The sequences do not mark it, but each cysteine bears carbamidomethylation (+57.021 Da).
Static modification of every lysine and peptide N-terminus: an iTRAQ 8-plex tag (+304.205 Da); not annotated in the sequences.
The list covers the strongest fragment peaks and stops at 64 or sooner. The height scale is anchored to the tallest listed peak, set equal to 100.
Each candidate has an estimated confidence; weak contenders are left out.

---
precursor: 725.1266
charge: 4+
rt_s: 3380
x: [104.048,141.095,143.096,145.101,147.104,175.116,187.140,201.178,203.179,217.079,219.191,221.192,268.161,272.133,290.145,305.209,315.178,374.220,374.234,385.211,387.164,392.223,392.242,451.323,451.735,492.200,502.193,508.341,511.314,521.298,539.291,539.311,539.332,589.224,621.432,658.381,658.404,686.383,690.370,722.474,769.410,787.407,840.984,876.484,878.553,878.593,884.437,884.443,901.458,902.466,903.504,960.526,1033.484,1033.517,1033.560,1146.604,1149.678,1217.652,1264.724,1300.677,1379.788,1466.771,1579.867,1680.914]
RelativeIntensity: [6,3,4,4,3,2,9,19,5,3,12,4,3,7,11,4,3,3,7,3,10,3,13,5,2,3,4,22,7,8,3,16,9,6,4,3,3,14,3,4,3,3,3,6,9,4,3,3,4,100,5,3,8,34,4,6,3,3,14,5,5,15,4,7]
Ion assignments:
m/z 451.323: y1
m/z 508.341: y2
m/z 621.432: y3
m/z 722.474: y4
m/z 878.553: y6
m/z 1149.678: y8
m/z 1264.724: y9
m/z 690.370: y10++
m/z 1466.771: y11
m/z 1579.867: y12
m/z 1680.914: y13
m/z 876.484: y14++
m/z 392.242: b1
m/z 539.311: b2
m/z 686.383: b3
m/z 902.466: b5
m/z 1033.484: b6
m/z 521.298: b2-H2O
m/z 769.410: b4-H2O
m/z 884.443: b5-H2O
m/z 1300.677: b9-H2O
m/z 511.314: a2
m/z 658.381: a3
m/z 387.164: internal N(+0.98)DR
m/z 502.193: internal N(+0.98)DRN(+0.98)
Call: SFFTDMLATLSN(+0.98)DRN(+0.98)GVTLGK
How sure: 98%
Chemical formula: C113[13C]14H205N31[15N]2O41S | Precursor mass error: -11.3 ppm | Source protein: Beta-glucosidase (Ahy_B08g091286, A0A444Y206) | Order not fixed by the main ion series: T4-D5, R14-N15, G16-V17

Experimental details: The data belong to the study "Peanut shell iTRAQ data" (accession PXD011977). The sample was prepared from Arachis hypogaea. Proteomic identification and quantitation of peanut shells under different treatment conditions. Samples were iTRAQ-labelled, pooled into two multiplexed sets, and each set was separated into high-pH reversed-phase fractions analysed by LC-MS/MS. Sample conditions: run type: fraction series; material: shell; extract: high-pH reversed-phase peptide fraction; itraq channels: mixed treatment conditions. The peptides come from proteins digested with trypsin. Instrument for these spectra: TripleTOF 5600.